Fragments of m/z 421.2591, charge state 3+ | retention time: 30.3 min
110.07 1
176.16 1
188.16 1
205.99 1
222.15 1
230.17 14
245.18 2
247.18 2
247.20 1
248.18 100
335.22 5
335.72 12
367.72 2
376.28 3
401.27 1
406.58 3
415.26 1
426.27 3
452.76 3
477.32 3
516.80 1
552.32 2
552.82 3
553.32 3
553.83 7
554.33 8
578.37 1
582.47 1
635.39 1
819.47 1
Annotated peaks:
  376.28 y1 +K[TMT6plex]
  477.32 y2 +T
  578.37 y3 +T
  635.39 y4 +G
  819.47 y6 +PS
  222.15 b2++ +[TMT6plex]-GR
  426.27 b2-NH3
  415.26 p-H2O+++
  230.17 tag ion
ID: [TMT6plex]-GRPSGTTK[TMT6plex]
Certainty: probable, 90%
Alternatives: n/a
Formula: C48[13C]8H98N14[15N]2O16; Monoisotopic mass: 1260.7556 Da; Explained intensity: 15%; Backbone bonds with an ion: 5 of 7; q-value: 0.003; Protein's organism: Mus musculus

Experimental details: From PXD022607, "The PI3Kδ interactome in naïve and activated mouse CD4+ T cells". The sample is from Mus musculus. Recorded for this sample: material: CD4+ T cell blasts; extract: streptavidin affinity purification; mixed: p110δ-AviTag vs control pull-down, unstimulated vs TCR-stimulated. The enzyme used for digestion was trypsin. Acquired on Q Exactive Plus with HCD.